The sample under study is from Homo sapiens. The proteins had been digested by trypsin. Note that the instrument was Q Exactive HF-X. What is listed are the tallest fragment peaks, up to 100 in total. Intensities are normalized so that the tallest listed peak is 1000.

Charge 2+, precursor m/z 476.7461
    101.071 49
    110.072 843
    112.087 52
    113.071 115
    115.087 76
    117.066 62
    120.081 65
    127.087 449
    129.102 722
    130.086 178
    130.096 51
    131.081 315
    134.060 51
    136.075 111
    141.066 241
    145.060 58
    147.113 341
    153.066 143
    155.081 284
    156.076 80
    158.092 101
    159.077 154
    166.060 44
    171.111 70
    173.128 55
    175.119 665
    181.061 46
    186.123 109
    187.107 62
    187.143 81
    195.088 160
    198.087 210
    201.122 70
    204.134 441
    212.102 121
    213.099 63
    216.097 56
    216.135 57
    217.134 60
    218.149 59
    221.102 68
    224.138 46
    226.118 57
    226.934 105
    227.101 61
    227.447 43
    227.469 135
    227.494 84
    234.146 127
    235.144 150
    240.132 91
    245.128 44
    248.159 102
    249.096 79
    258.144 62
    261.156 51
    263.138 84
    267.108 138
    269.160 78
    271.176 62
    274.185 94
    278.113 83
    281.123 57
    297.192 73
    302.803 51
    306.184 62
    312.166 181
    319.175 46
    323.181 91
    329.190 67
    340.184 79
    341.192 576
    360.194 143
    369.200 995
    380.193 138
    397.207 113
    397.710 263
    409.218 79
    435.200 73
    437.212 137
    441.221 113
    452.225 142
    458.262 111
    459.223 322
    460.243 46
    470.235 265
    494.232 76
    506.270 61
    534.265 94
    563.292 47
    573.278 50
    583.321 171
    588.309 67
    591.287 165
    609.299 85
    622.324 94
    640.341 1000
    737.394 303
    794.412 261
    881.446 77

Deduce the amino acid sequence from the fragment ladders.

Charge 2+ and m/z 476.7461 put the neutral mass of the precursor at 951.478 Da.

y series, C-terminal end first, starting from the mass of water plus a proton (19.018):
y1 147.113: +128.095 = K
y2 204.134: +57.021 = G
y3 341.192: +137.058 = H
y4 470.235: +129.043 = E
y5 583.321: +113.086 = L/I
y6 640.341: +57.020 = G
y7 737.394: +97.053 = P
y8 794.412: +57.018 = G
y9 881.446: +87.034 = S
Mass difference, last y ion to MH+: 71.04 = A

From a start of one proton (1.007), the b ions read from the N-terminal end:
b2 159.077: +158.070 = a gap (could be A + S, or G + T, in either order)
b3 216.097: +57.020 = G

For the matched peptide, ASGPGLEHGK, the calculated mass is 951.477 Da. Caveat: nothing in these steps tells L from I.

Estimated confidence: confident, 99%
Identified fragments: 640.341 is y6+; 369.200 is y7++; 110.072 is imm(H); 129.102 is y1-H2O+; 341.192 is y3+; 127.087 is internal GP-CO; 204.134 is y2+; 147.113 is y1+; 131.081 is a2+; 737.394 is y7+; 155.081 is internal GP; 470.235 is y4+; 397.710 is y8++; 794.412 is y8+; 141.066 is b2-H2O+; 198.087 is b3-H2O+; 130.086 is y1-NH3+; 583.321 is y5+; 591.287 is internal PGLEHG; 195.088 is internal HG; 159.077 is b2+; 360.194 is y7-H2O++; 452.225 is y4-H2O+; 380.193 is internal LEH; 267.108 is internal EH; 437.212 is internal GLEH; 212.102 is internal GPG; 441.221 is y9++; 397.207 is internal PGLE; 186.123 is y2-H2O+; 534.265 is internal PGLEH; 622.324 is y6-H2O+; 323.181 is y3-H2O+; 249.096 is internal EH-H2O; 881.446 is y9+; 171.111 is internal GL; 117.066 is internal SG-CO; 187.107 is y2-NH3+; 145.060 is internal SG; 216.097 is b3+